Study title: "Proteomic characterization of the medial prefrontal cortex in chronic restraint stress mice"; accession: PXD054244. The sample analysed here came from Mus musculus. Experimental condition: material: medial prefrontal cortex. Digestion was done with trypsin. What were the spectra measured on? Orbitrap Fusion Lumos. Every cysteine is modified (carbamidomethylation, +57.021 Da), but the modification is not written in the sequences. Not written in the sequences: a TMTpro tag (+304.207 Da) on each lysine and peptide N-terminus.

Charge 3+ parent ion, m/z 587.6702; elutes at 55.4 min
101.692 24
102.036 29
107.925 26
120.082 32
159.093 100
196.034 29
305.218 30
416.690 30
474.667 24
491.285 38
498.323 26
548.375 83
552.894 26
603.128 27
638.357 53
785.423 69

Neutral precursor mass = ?
The m/z less the proton mass (1.00728), all multiplied by 3, is 1759.989 Da.

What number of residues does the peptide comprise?
Residue count: 9.

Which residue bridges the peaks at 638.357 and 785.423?
The gap equals 147.066 and corresponds to phenylalanine (F), which has a residue mass of 147.068.

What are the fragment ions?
{"548.375": "y2", "491.285": "b2", "638.357": "b3", "785.423": "b4", "120.082": "F immonium", "159.093": "W immonium"}

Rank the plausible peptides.
GEFFWLEPK [99%]

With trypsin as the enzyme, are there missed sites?
Missed sites: 0.